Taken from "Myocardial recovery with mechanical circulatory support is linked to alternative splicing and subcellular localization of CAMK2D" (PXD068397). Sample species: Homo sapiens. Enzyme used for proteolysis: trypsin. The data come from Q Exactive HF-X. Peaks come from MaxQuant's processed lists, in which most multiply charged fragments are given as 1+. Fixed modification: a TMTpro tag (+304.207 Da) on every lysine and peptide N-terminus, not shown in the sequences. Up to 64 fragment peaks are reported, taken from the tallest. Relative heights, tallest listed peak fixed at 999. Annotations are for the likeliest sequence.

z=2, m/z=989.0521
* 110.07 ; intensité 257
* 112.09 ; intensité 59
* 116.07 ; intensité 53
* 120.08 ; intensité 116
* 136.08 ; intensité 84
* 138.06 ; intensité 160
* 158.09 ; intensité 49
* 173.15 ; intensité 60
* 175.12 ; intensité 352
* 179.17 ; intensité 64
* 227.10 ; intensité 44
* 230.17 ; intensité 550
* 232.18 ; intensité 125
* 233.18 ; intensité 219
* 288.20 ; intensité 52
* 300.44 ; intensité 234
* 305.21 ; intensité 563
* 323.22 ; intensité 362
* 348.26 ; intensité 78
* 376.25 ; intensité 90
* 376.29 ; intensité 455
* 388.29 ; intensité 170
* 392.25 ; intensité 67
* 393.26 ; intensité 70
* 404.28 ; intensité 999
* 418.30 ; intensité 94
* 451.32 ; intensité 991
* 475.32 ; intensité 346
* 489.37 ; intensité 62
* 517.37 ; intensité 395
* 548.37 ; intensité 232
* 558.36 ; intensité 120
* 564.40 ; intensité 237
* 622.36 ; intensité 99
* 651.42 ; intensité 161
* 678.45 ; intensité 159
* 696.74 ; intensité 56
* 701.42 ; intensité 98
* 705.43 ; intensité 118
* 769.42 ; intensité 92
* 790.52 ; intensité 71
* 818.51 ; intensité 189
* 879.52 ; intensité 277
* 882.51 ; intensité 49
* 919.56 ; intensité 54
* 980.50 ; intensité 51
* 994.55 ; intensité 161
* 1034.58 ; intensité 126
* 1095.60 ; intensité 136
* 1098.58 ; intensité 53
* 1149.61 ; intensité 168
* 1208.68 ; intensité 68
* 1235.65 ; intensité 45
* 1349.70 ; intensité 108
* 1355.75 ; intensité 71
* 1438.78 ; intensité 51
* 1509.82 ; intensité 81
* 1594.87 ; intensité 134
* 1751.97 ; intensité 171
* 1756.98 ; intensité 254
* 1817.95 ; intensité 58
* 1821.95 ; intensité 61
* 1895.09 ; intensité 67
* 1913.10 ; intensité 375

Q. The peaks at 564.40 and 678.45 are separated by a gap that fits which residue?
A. Gap of 114.05 observed, consistent with residue mass 114.04 for asparagine (N).

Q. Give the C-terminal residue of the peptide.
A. Lysine, i.e. K.

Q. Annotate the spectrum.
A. 120.08 (imm. F), 305.21 (intact tag), 376.29 (a1), 404.28 (b1), 451.32 (y1), 475.32 (b2), 558.36 (b3-CH4SO), 564.40 (y2), 622.36 (b3), 678.45 (y3), 705.43 (b4-CH4SO), 769.42 (b4), 818.51 (b5-CH4SO), 879.52 (y5), 882.51 (b5), 919.56 (b6-CH4SO), 994.55 (y6), 1034.58 (b7-CH4SO), 1095.60 (y7), 1098.58 (b7), 1208.68 (y8), 1235.65 (b9-CH4SO), 1349.70 (b10-CH4SO), 1355.75 (y9), 1438.78 (y10-CH4SO), 1509.82 (y11-CH4SO)

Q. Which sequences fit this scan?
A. VAM(ox)FLTDSNNIK
Posterior probability: 99%

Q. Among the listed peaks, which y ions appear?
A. y1, y2, y3, y5, y6, y7, y8 and y9.